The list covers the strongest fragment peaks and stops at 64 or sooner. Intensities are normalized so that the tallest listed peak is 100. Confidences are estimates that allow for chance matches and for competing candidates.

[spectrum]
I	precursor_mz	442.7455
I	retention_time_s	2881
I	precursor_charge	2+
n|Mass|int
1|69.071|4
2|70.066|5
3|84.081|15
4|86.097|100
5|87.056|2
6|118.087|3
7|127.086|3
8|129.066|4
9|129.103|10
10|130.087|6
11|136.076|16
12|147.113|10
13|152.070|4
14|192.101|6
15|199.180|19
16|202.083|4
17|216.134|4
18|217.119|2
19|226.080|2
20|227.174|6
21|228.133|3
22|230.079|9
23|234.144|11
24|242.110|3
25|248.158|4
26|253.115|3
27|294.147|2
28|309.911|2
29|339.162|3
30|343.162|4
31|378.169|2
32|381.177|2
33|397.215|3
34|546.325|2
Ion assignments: 147.113 y1 +K | 248.158 y2 +T | 546.325 y5 +AQV | 226.080 b2 +(pyro)-QN | 339.162 b3 +L | 130.087 y1-NH3 | 228.133 internal-NL | 84.081 imm(K-NH3) | 86.097 imm(L/I)
Peptide call: (pyro)-QNLAQVTK
Match probability: 90%
PTMs: cyclisation to pyroglutamate on the N-terminus | Chemical formula: C38H65N11O13 | Calculated mass: 883.4763 Da | Explained intensity: 53% | Cleavages seen: 4 of 7 | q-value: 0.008 | Source protein: ATP-cone domain-containing protein (SPD_0680, A0A0H2ZMP4) | Residues: 38-45 | Taxon: Streptococcus pneumoniae | Precursor neutral mass: 883.476 Da

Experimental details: The study covers Streptococcus pneumoniae TIGR4 and Streptococcus pneumoniae D39. Peptides were generated by digestion with trypsin. The fragmentation method was HCD, and the measurements were made on Q Exactive HF.